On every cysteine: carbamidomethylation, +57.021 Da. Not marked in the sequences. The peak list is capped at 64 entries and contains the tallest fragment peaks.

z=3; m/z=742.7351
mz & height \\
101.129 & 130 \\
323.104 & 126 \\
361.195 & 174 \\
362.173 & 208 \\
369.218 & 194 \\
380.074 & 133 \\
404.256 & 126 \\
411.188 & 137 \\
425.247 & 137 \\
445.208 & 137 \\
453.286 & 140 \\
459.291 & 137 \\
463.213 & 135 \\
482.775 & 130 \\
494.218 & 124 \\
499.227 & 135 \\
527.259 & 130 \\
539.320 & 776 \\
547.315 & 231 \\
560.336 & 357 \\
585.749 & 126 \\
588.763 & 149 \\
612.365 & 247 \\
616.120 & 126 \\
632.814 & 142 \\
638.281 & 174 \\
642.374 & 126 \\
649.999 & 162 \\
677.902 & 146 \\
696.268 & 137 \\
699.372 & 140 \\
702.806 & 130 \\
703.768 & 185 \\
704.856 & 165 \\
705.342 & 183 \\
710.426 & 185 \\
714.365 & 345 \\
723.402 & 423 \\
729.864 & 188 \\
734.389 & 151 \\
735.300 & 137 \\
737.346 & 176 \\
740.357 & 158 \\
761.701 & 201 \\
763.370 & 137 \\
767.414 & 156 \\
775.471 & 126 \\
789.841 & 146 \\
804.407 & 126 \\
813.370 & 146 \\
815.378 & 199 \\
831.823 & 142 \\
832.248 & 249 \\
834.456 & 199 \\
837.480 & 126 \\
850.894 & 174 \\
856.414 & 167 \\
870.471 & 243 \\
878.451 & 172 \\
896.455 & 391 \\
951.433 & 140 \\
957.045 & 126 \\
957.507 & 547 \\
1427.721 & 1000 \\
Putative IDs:
1. IFPTAVGLPMELSFYTAAVAK (confidence 0.90)
Theoretical neutral mass: 2225.1806 Da
Error: +1.3 ppm
Neutral mass: 2225.183 Da
Order not fixed by the main ion series: I1-L8, P9-L12, A17-K21
Ions assigned: y13 1427.721 | PTAVGL internal 539.320 | y9 957.507 | y7 723.402 | y6 560.336 | y13^2+ 714.365 | y8 870.471 | y5 459.291

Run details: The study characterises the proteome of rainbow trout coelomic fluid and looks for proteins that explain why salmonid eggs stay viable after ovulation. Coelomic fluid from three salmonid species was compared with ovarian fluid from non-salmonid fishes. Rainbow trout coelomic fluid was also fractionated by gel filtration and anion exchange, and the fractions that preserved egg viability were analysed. The proteins were cleaved with trypsin. The experiment used timsTOF Pro as its mass spectrometer.